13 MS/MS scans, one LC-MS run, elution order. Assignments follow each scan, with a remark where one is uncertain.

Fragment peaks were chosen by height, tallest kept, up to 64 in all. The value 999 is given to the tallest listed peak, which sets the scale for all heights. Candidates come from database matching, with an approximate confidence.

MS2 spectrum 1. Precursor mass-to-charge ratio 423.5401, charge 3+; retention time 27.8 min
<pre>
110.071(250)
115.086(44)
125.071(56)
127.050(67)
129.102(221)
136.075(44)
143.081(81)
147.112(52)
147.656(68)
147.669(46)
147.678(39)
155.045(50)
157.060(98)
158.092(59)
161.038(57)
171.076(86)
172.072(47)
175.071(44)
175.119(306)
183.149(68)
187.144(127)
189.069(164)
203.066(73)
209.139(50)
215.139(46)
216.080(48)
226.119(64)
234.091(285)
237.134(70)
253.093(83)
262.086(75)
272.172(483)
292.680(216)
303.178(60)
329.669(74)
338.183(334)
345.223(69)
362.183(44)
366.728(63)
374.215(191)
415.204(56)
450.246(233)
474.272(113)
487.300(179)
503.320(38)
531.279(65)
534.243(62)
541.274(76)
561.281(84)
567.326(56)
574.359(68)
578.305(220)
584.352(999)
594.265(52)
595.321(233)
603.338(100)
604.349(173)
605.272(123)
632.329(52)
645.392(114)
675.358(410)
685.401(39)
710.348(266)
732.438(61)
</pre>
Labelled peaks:
175.119: y1 +R
345.223: y3 +AV
474.272: y4 +E
237.134: b2 +HV
594.265: b5 +QDN
158.092: y1-NH3
209.139: a2
110.071: immonium H
Proposed peptide: HVQDNAEEAVR as its M+1 isotope
Reliability: 70%
Competing matches: -

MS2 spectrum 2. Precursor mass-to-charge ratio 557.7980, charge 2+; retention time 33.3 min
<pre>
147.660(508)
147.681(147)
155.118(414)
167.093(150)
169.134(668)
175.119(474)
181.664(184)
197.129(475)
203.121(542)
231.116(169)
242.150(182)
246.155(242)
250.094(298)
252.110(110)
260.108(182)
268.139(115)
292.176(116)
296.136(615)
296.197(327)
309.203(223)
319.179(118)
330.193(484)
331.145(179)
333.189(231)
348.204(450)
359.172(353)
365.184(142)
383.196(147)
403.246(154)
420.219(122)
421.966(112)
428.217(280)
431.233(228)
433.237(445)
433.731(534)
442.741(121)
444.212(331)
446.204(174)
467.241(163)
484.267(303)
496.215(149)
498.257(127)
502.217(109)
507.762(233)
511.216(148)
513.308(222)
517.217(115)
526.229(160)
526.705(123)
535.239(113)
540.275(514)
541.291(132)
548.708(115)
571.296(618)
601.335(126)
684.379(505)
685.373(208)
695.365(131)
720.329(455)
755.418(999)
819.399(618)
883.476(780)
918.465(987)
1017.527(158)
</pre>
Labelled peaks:
175.119: y1 +R
246.155: y2 +A
484.267: y4 +HT
571.296: y5 +S
684.379: y6 +L
755.418: y7 +A
883.476: y8 +Q
507.762: y9^2+ +M
231.116: b2 +VM
359.172: b3 +Q
467.241: y4-NH3
433.237: y8-H2O^2+
433.731: y8-NH3^2+
203.121: a2
331.145: int. MQA
Proposed peptide: VMQALSHTAR as its M+1 isotope
Reliability: 99%
Competing matches: -

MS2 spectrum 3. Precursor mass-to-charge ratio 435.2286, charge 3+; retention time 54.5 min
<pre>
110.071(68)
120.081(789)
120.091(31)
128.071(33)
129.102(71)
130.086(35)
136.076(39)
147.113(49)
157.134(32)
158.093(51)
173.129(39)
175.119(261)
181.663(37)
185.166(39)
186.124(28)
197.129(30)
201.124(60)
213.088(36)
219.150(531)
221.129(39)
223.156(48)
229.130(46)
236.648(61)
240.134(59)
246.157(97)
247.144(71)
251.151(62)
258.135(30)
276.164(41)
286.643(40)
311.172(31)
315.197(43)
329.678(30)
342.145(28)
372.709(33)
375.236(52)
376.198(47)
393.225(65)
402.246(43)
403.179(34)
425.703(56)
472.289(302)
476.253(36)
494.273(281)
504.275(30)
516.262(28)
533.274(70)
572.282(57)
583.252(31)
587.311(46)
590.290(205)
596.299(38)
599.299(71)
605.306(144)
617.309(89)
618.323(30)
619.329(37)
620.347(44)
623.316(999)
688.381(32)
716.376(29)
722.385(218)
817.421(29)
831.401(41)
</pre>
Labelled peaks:
175.119: y1 +R
246.157: y2 +A
476.253: y4 +TE
533.274: y5 +G
590.290: y6 +G
817.421: y9 +GGI
623.316: y13^2+
158.093: y1-NH3
229.130: y2-NH3
258.135: y5-H2O^2+
572.282: y6-H2O
286.643: y6-H2O^2+
240.134: b3-H2O
Proposed peptide: GSLVEGGIGGTEAR as its M+1 isotope
Reliability: 99%
Competing matches: -

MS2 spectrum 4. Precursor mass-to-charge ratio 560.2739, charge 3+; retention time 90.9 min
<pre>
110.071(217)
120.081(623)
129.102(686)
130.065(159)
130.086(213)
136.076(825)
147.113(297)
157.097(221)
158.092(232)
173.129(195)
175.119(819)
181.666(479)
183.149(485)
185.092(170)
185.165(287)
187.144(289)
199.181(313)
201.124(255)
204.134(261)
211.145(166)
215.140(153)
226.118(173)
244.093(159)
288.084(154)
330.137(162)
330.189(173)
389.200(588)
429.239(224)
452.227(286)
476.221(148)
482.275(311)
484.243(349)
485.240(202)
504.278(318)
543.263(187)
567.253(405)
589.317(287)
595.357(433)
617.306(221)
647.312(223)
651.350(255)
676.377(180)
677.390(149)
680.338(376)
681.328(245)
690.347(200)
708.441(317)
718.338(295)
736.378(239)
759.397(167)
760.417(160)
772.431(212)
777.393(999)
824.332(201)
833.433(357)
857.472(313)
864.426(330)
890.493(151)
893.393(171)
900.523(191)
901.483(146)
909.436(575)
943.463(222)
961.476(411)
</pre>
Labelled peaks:
175.119: y1 +R
452.227: y3 +W(+3.99)S
567.253: y4 +D
680.338: y5 +L
777.393: y6 +P
389.200: y6^2+
864.426: y7 +S
961.476: y8 +P
211.145: b2 +PL
484.243: b5 +SGE
647.312: b6 +Y
718.338: b7 +A
158.092: y1-NH3
943.463: y8-H2O
183.149: a2
690.347: a7
136.076: immonium Y
Proposed peptide: PLSGEYAPSPLDW(+3.99)SR
Reliability: 90%
Competing matches: -

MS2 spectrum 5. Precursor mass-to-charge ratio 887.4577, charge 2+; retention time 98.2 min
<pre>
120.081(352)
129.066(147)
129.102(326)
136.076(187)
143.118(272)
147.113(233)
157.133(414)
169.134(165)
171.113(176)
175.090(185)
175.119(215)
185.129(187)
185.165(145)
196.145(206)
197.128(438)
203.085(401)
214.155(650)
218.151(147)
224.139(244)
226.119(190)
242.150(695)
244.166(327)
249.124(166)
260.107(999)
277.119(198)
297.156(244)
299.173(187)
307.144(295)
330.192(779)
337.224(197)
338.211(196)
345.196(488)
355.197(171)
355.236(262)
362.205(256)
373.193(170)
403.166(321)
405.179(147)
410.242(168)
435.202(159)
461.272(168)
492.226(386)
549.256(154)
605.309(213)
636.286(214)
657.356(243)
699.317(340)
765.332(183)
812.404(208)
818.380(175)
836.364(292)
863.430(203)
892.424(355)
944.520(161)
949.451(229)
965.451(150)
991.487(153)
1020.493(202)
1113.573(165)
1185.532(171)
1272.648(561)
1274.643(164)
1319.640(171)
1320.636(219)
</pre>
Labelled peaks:
147.113: y1 +K
362.205: y3 +SQ
461.272: y4 +V
863.430: y7 +C(+57.02)EI
203.085: b2 +MA
260.107: b3 +G
373.193: b4 +L
129.102: y1-H2O
175.090: a2
345.196: a4
Proposed peptide: MAGLQPAGAIC(+57.02)EIVSQK as its M+1 isotope
Reliability: 99%
Competing matches: -

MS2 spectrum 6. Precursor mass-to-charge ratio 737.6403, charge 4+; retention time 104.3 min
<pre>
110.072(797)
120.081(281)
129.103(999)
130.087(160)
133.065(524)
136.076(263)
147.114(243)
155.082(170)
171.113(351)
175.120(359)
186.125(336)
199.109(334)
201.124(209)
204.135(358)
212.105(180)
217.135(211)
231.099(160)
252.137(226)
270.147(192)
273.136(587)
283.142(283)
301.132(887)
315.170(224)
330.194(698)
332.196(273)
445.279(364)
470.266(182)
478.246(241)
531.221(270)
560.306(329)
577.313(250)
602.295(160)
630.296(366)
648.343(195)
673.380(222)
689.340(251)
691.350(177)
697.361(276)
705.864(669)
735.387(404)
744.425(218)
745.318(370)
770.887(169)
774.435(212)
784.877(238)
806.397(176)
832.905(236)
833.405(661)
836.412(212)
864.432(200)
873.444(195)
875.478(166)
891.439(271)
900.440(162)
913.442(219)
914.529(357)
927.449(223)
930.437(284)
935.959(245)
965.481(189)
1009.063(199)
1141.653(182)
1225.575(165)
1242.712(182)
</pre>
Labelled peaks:
147.114: y1 +K
204.135: y2 +G
332.196: y3 +Q
445.279: y4 +L
560.306: y5 +D
744.425: y7 +AI
914.529: y9 +GL
1141.653: y11 +NL
1242.712: y12 +T
774.435: y15^2+ +PAH
1009.063: y20^2+
301.132: b2 +HY
531.221: b4 +TE
630.296: b5 +V
745.318: b6 +D
930.437: b8 +GK
129.103: y1-H2O
130.087: y1-NH3
186.125: y2-H2O
315.170: y3-NH3
691.350: b13-H2O^2+
273.136: a2
602.295: a5
171.113: int. AV
199.109: int. PT
201.124: int. VT
231.099: int. TE
252.137: int. PTA-H2O
270.147: int. PTA
470.266: int. IDLQ
110.072: immonium H
136.076: immonium Y
Proposed peptide: HYTEVDGKPTAVTPAHTNLGLAIDLQGK as its M+1 isotope
Reliability: 99%
Competing matches: -

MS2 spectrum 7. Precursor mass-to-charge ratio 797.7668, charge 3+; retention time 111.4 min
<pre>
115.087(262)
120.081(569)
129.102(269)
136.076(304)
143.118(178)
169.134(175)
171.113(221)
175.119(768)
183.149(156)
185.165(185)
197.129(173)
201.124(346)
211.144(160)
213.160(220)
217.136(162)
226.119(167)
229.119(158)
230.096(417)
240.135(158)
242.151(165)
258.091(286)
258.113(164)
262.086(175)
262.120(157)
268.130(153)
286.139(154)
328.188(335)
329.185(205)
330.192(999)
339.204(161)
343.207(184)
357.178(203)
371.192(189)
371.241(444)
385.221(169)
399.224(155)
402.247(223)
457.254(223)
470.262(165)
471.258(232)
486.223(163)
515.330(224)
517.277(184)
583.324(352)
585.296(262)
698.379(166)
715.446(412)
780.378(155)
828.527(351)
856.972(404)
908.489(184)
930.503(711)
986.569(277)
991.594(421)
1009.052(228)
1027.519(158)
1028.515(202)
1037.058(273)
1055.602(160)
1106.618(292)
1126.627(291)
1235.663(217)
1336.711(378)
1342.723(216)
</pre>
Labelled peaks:
175.119: y1 +R
343.207: y3 +PA
856.972: y16^2+
930.503: y17^2+ +F
1037.058: y20^2+ +GGV
171.113: b2 +LG
143.118: a2
262.120: int. GFG
286.139: int. VAD
385.221: int. RVE
399.224: int. IVAD
120.081: immonium F
Proposed peptide: LGFGGVFGSTTQLIVADRVEPAR as its M+1 isotope
Reliability: 90%
Competing matches: -

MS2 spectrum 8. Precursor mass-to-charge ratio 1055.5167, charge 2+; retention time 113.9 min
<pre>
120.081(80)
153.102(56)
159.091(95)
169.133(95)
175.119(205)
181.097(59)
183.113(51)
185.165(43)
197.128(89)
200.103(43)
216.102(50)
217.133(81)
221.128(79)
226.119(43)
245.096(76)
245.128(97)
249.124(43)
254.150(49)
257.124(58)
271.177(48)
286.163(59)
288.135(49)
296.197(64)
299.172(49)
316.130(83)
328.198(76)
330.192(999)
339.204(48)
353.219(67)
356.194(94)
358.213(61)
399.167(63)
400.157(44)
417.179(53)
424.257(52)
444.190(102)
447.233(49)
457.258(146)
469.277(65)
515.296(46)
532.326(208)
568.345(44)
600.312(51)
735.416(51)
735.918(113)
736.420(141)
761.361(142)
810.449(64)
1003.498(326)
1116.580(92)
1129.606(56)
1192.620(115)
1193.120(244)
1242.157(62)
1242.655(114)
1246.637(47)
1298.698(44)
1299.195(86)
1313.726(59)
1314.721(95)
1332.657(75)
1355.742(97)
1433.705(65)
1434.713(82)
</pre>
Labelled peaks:
175.119: y1 +R
447.233: y4 +SAN
1003.498: y8
1116.580: y9 +L
1433.705: y12 +TSE
316.130: b2 +WE
417.179: b3 +T
1332.657: b11
761.361: y6-NH3
399.167: b3-H2O
288.135: a2
339.204: int. LPQ
444.190: int. PQW(+31.99)
120.081: immonium F
159.091: immonium W
1434.713: y12 isotope
Proposed peptide: WETFLTSELPQW(+31.99)LSANR
Reliability: 85%
Competing matches: -

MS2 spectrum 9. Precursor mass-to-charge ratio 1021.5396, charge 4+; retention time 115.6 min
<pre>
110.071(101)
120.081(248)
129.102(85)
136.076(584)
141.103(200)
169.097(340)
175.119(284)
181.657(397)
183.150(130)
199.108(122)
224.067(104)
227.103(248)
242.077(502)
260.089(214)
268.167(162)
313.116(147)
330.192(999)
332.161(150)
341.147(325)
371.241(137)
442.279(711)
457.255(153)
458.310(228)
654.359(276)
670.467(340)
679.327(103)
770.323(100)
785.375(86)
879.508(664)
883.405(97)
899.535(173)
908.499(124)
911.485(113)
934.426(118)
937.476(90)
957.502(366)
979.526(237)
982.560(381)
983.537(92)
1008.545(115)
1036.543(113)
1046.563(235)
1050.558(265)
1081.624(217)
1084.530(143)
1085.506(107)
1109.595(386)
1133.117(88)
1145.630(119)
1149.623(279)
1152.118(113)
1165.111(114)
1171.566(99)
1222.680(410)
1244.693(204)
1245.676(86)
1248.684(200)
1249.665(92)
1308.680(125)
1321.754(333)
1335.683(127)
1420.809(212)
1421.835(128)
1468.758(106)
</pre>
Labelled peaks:
175.119: y1 +R
371.241: y3 +PV
442.279: y4 +A
654.359: y6 +PD
879.508: y8 +PK
1008.545: y9 +E
1109.595: y10 +T
1222.680: y11 +L
1321.754: y12 +V
1420.809: y13 +V
1152.118: y22^2+
1335.683: y25^2+ +GYF
908.499: b9
979.526: b10 +A
1050.558: b11 +A
1149.623: b12 +V
1248.684: b13 +V
1468.758: b15 +YG
141.103: int. PA-CO
169.097: int. PA
199.108: int. EP-CO
227.103: int. EP
268.167: int. PAV
110.071: immonium H
120.081: immonium F
136.076: immonium Y
Proposed peptide: LSTDGILAHAAVVYGYFPAVSEGNDIVVLTEPKPDAPVR as its M+2 isotope
Reliability: 90%
Competing matches: -

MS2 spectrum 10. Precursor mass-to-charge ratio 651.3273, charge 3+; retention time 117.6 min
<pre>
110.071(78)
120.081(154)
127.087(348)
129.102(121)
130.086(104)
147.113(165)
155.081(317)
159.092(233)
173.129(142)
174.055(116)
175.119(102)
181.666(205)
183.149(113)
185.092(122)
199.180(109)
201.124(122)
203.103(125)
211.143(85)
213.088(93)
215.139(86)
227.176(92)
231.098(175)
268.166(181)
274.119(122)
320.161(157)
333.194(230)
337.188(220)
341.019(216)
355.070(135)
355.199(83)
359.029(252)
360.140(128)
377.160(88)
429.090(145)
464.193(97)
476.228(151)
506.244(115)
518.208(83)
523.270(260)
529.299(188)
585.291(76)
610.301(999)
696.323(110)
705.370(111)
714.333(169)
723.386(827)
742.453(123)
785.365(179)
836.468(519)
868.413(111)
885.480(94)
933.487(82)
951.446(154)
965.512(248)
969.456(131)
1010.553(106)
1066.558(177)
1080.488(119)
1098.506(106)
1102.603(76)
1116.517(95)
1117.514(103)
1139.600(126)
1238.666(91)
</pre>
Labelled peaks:
147.113: y1 +K
337.188: y2 +W(+3.99)
523.270: y3 +W
610.301: y4 +S
723.386: y5 +L
836.468: y6 +L
965.512: y7 +E
1066.558: y8 +T
155.081: b2 +GP
268.166: b3 +L
355.199: b4 +S
585.291: b6 +TE
714.333: b7 +E
785.365: b8 +A
1116.517: b11 +TTE
129.102: y1-H2O
130.086: y1-NH3
320.161: y2-NH3
506.244: y3-NH3
705.370: y5-H2O
696.323: b7-H2O
868.413: b9-H2O
969.456: b10-H2O
1098.506: b11-H2O
127.087: a2
173.129: int. LS-CO
183.149: int. PL-CO
185.092: int. TT-H2O
199.180: int. LL-CO
201.124: int. LS
203.103: int. TT
211.143: int. PL
213.088: int. TE-H2O
227.176: int. LL
231.098: int. TE
274.119: int. SW
360.140: int. TEE
377.160: int. WW(+3.99)
464.193: int. SWW(+3.99)
159.092: immonium W
1117.514: b11 isotope
Proposed peptide: GPLSTEEATTELLSWW(+3.99)K
Reliability: 45%
Competing matches: GPLSTEEATTELLSW(+3.99)WK (confidence 45%)
The site of the modification is ambiguous.

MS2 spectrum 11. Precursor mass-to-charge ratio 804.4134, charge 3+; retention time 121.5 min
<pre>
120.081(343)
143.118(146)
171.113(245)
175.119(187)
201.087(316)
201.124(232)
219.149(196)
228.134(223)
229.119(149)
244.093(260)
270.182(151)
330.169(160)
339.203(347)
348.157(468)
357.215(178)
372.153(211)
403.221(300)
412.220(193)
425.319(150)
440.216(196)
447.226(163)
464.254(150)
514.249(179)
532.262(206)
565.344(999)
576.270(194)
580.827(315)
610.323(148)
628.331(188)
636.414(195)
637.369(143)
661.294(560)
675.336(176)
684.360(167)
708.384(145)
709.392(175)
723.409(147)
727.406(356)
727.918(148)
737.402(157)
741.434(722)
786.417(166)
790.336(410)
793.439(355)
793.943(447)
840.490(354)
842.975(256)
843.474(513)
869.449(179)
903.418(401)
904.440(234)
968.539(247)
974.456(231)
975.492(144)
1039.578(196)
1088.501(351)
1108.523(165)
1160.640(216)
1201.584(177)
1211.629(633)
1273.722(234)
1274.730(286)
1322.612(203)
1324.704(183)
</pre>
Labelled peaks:
464.254: y4
708.384: y6 +MI
403.221: y7^2+ +P
1108.523: b11
1322.612: b13 +VD
447.226: y4-NH3
741.434: y7-CH4SO
709.392: y6 isotope
Proposed peptide: GSGTEVTYELAVDLAVPMIGM(+15.99)LK as its M+1 isotope
Reliability: 50%
Competing matches: -

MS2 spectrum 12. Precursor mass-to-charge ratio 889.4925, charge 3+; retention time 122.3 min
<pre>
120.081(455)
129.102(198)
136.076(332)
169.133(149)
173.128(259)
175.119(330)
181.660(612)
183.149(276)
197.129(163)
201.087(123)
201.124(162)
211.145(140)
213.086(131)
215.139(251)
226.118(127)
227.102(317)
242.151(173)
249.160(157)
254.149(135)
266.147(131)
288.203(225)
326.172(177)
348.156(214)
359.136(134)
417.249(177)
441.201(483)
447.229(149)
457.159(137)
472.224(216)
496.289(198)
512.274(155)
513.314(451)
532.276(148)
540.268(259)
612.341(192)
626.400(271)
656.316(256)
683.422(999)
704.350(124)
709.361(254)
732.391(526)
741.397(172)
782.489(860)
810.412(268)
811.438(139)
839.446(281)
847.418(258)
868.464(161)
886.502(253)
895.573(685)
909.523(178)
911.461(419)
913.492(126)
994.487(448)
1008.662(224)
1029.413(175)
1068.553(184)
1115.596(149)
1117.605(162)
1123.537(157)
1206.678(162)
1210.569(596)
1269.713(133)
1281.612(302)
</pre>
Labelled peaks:
175.119: y1 +R
288.203: y2 +L
513.314: y5 +PAG
626.400: y6 +L
683.422: y7 +G
782.489: y8 +V
895.573: y9 +I
1008.662: y10 +I
1115.596: b10
496.289: y5-NH3
249.160: a2
226.118: int. PAG
242.151: int. AGL
326.172: int. PDL
359.136: int. PTC(+57.02)
441.201: int. PDLD
472.224: int. PTC(+57.02)I
540.268: int. PDLDV
136.076: immonium Y
Proposed peptide: IYPDLDVSLVPSPTC(+57.02)IIVGLPAGLR as its M+1 isotope
Reliability: 90%
Competing matches: -

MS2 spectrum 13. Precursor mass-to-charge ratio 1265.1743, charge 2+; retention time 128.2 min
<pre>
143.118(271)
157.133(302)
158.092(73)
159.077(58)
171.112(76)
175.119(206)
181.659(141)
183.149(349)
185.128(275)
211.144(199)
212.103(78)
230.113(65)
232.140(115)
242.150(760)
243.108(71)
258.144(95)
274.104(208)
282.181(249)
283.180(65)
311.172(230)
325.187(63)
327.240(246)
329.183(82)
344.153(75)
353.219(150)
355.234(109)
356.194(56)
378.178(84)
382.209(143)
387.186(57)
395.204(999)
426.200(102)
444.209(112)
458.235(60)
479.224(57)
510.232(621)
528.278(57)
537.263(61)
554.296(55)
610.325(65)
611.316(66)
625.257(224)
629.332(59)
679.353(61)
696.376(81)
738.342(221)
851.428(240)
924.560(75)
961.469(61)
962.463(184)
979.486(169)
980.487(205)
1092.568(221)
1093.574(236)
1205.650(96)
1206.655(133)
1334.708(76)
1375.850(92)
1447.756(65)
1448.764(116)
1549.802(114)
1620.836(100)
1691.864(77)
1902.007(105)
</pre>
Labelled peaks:
175.119: y1 +R
232.140: y2 +G
395.204: y3 +Y
510.232: y4 +D
625.257: y5 +D
738.342: y6 +L
851.428: y7 +L
979.486: y8 +Q
1092.568: y9 +I
1205.650: y10 +L
1334.708: y11 +Q(+0.98)
1448.764: y12 +N
1549.802: y13 +T
1620.836: y14 +A
1691.864: y15 +A
1902.007: y17 +PI
185.128: b2 +AL
242.150: b3 +G
355.234: b4 +I
158.092: y1-NH3
378.178: y3-NH3
961.469: y8-H2O
962.463: y8-NH3
610.325: b7-H2O
157.133: a2
327.240: a4
143.118: int. LG-CO
159.077: int. SA
171.112: int. LG
183.149: int. PI-CO
211.144: int. PI
258.144: int. GIS
274.104: int. SAD
282.181: int. PIA
329.183: int. GISA
353.219: int. PIAA
387.186: int. ISAD
980.487: y8 isotope
1093.574: y9 isotope
1206.655: y10 isotope
Proposed peptide: ALGISADPIAATNQ(+0.98)LIQLLDDYGR
Reliability: 40%
Competing matches: ALGISADPIAATNQLIQLLDDYGR as its M+1 isotope (confidence 30%); ALGISADPIAATN(+0.98)QLIQLLDDYGR (confidence 15%)
The 1 Da shift has two readings: isotope or deamidation.

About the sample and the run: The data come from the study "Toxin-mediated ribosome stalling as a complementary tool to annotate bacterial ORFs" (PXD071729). Sample origin: Mycobacterium tuberculosis H37Rv. Proteolysis was carried out with trypsin. Run on Orbitrap Eclipse.